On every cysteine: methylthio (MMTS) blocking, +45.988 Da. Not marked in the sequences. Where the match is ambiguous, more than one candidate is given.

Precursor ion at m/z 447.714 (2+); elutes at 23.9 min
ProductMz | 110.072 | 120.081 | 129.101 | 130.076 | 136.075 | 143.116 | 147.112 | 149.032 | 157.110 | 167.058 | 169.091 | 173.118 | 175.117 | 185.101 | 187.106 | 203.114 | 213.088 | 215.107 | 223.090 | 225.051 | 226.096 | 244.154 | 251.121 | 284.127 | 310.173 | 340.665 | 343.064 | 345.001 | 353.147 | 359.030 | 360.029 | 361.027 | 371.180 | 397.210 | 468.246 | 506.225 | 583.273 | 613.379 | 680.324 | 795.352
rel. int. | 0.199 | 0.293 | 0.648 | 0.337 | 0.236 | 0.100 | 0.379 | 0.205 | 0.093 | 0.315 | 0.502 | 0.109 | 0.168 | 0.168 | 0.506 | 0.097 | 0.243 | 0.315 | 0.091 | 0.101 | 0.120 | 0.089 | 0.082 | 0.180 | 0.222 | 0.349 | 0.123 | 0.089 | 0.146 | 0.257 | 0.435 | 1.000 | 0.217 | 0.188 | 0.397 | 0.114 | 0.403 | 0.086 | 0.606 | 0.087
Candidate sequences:
#1 VDPDASYK, probability 0.99
Mods: none
Intensity explained: 39%
Cleavages seen: 7 of 7
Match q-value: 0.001
Residues the ladder does not order: none
Explained peaks: 129.10 -> y1-H2O; 680.32 -> y6; 187.11 -> a2; 583.27 -> y5; 468.25 -> y4; 147.11 -> y1; 340.67 -> y6^2; 136.08 -> immonium Y; 310.17 -> y2; 397.21 -> y3; 795.35 -> y7

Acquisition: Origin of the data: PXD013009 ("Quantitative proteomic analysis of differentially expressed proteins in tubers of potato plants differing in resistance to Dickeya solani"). Organism(s): Solanum tuberosum. Lyophilized tuber tissue solubilized in ammonium bicarbonate/SDS, acetone precipitated, Lys-C and trypsin digested; nanoACQUITY BEH C18 nano-LC (5-35% acetonitrile, 180 min) coupled to Q Exactive, data-dependent MS/MS. Sample details: material: tuber tissue. The protein sample was treated with trypsin for digestion. Mass spectrometer used: Q Exactive.